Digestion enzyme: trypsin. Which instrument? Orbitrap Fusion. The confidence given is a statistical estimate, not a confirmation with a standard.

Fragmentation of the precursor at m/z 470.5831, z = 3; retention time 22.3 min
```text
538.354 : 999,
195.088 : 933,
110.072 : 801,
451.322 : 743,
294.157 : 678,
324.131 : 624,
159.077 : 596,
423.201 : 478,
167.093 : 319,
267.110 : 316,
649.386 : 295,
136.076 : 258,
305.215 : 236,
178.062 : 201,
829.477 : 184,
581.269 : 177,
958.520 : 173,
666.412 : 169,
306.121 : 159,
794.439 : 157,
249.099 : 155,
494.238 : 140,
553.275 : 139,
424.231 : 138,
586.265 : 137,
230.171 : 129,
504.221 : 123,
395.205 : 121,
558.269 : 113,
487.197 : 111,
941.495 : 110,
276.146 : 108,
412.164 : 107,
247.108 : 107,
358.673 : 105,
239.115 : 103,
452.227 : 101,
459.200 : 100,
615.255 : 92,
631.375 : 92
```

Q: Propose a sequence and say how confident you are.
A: SAVGHEYQSK[TMTpro] (firm)

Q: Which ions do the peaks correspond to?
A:
- imm(H), 110.072
- imm(Y), 136.076
- b2, 159.077
- internal GH-CO, 167.093
- internal GH, 195.088
- internal HE-CO, 239.115
- internal HE-H2O, 249.099
- internal HE, 267.110
- internal VGH, 294.157
- tag ion, 305.215
- internal GHE-H2O, 306.121
- internal GHE, 324.131
- internal VGHE, 423.201
- a5, 424.231
- y1, 451.322
- b5, 452.227
- internal GHEY, 487.197
- y2, 538.354
- a6, 553.275
- b6, 581.269
- y3-NH3, 649.386
- y3, 666.412
- y4, 829.477
- y5-NH3, 941.495
- y5, 958.520

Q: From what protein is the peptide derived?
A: Src substrate cortactin (Cttn, Q60598), residues 98 to 107.

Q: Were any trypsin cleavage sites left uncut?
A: Count: 0.

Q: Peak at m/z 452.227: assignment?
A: The peak at m/z 452.227 is b5: the first 5 residues (SAVGH), charge 1+.